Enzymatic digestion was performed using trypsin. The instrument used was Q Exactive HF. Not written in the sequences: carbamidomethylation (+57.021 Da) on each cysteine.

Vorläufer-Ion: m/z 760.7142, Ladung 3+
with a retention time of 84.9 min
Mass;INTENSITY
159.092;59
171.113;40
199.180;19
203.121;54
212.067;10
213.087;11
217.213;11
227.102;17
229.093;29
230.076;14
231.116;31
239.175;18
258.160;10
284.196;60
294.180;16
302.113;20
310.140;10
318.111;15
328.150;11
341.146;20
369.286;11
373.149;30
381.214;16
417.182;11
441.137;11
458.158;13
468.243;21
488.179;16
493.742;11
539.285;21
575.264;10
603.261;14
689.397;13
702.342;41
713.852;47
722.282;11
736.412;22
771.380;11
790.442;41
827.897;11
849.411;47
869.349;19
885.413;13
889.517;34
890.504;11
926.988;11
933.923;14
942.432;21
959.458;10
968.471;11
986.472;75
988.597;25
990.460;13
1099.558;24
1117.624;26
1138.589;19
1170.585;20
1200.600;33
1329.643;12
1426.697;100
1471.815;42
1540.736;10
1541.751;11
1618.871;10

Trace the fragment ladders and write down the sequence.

The precursor ion (m/z 760.7142, charge 3+) has a neutral mass of 2279.121 Da.

y series, C-terminal residue first, counted from water plus a proton (19.018):
y2 294.180: +275.162 = a gap that could be F + K
y3 381.214: +87.034 = S
y4 468.243: +87.029 = S
y5 539.285: +71.042 = A
y6 702.342: +163.057 = Y
y7 849.411: +147.069 = F
y8 986.472: +137.061 = H
y9 1099.558: +113.086 = L/I
y10 1200.600: +101.042 = T
y11 1329.643: +129.043 = E
y12 1426.697: +97.054 = P
y13 1540.736: +114.039 = N
Delta (MH+ - last y): 739.39 = residues left unassigned

b ions read from the N-terminal end; the starting point is a proton (1.007):
b2 171.113: +170.106 = a gap that could be A + V, or G + L/I
b3 284.196: +113.083 = L/I

Between the cleavages of b 284.196 and y 1540.736, by the precursor mass: 456.20 = residues left unassigned

Reading, N- to C-terminus: <170.106>L<456.20>NPETLHFYASS<275.162> (unresolved stretches are given as masses). L = Leu or Ile.

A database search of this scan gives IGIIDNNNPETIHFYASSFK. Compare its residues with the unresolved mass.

Gap 170.106 -> IG (170.106)
Gap 456.20 -> IDNN (456.197)
Gap 275.162 -> FK (275.163)
The peptide's calculated mass is 2279.122 Da.

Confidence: 99%
Annotated peaks: y2 +FK (294.180); y3 +S (381.214); y4 +S (468.243); y5 +A (539.285); y6 +Y (702.342); y7 +F (849.411); y8 +H (986.472); y8²⁺ (493.742); y9 +I (1099.558); y10 +T (1200.600); y11 +E (1329.643); y12 +P (1426.697); y12²⁺ (713.852); y13 +N (1540.736); y14²⁺ +N (827.897); y16²⁺ +DN (942.432); b2 +IG (171.113); b3 +I (284.196); y8-H2O (968.471); y16-NH3²⁺ (933.923); y17-NH3²⁺ (990.460); internal-PE (227.102); internal-NN (229.093); internal-DN (230.076); internal-PET-H2O (310.140); internal-PET (328.150); internal-NPE (341.146); y13 13C (1541.751)
Probably mixed in: VMADWVPDQM[Oxidation]YAFPEKEVVTATRVDK [z=4] - b2 (231.116); b4 (417.182); b5 (603.261); y6 (689.397); y7 (790.442); y10 (1117.624); y13 (1471.815); y14 (1618.871)